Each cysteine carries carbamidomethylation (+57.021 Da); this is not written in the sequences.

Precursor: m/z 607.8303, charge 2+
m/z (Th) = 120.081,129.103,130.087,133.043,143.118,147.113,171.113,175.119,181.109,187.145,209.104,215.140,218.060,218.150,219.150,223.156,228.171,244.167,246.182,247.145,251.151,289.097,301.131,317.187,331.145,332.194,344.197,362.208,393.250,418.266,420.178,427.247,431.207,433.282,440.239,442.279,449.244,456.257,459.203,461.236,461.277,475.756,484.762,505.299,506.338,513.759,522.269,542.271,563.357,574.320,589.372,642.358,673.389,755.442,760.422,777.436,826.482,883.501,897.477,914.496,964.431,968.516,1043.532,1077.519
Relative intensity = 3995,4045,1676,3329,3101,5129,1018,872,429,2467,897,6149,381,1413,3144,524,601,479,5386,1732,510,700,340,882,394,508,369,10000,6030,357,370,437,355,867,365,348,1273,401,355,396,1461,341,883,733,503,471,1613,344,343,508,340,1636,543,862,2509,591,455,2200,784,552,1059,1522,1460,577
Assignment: FVAHSVLENAK, probability 99%
Elemental formula: C55H87N15O16; Backbone bonds with an ion: 9 of 10; From protein: TNF receptor-associated factor 5 (TRAF5, O00463); Position in protein: 524-534; Precursor neutral mass: 1213.646 Da
Matched peaks: 120.081 is imm. F; 129.103 is y1-H2O+; 130.087 is y1-NH3+; 147.113 is y1+; 218.150 is y2+; 219.150 is a2+; 247.145 is b2+; 332.194 is y3+; 440.239 is y8-H2O++; 449.244 is y8++; 461.236 is y4+; 475.756 is y9-H2O++; 484.762 is y9++; 542.271 is b5+; 574.320 is y5+; 673.389 is y6+; 760.422 is y7+; 897.477 is y8+; 968.516 is y9+
Further peaks fit a co-eluting peptide: GLCGAIHSSIAK [z=2] - 171.113 is b2+; 331.145 is b3+; 418.266 is y4+; 459.203 is b5+; 505.299 is y5+; 642.358 is y6+; 755.442 is y7+; 826.482 is y8+; 883.501 is y9+; 1043.532 is y10+

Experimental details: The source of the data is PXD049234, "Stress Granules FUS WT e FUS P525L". Origin (species): Homo sapiens. Conditions of this sample: material: stress granule immunoprecipitate; genotype: FUS P525L; treatment: anti-GFP pull-down (GFP-G3BP1); stress: sodium arsenite 0.5 mM. For digestion, trypsin was used. The fragmentation method was HCD, and the measurements were made on Orbitrap Exploris 480.